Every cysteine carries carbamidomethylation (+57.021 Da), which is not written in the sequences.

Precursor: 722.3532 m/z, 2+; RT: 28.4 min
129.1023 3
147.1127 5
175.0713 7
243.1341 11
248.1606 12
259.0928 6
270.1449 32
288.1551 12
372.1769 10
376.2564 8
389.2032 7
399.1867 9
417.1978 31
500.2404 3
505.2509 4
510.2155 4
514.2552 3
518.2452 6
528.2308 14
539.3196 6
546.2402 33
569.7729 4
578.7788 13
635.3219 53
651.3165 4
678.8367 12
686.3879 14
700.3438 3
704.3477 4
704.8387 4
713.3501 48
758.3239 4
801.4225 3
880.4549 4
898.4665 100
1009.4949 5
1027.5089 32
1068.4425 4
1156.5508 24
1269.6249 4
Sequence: SSLEEPDFYKTK, probability 99%
Precursor mass error: -0.7 ppm
Cleavages seen: 10 of 11
Order not shown by the fragments: P6-D7
Labelled peaks:
y1-H2O	129.1023
y1	147.1127
b2	175.0713
int LE	243.1341
y2	248.1606
int EE	259.0928
b3-H2O	270.1449
b3	288.1551
int LEE	372.1769
y3	376.2564
a4	389.2032
b4-H2O	399.1867
b4	417.1978
y8-H2O^2	505.2509
y8^2	514.2552
a5	518.2452
b5-H2O	528.2308
y4	539.3196
b5	546.2402
y9-H2O^2	569.7729
y9^2	578.7788
y10^2	635.3219
int PDFYK	651.3165
y11^2	678.8367
y5	686.3879
precursor-H2O^2	713.3501
b7	758.3239
y7-H2O	880.4549
y7	898.4665
y8-H2O	1009.4949
y8	1027.5089
b9	1068.4425
y9	1156.5508
y10	1269.6249

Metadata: Sample conditions: run type: standard. The method of fragmentation was HCD. Source: synthetic peptides.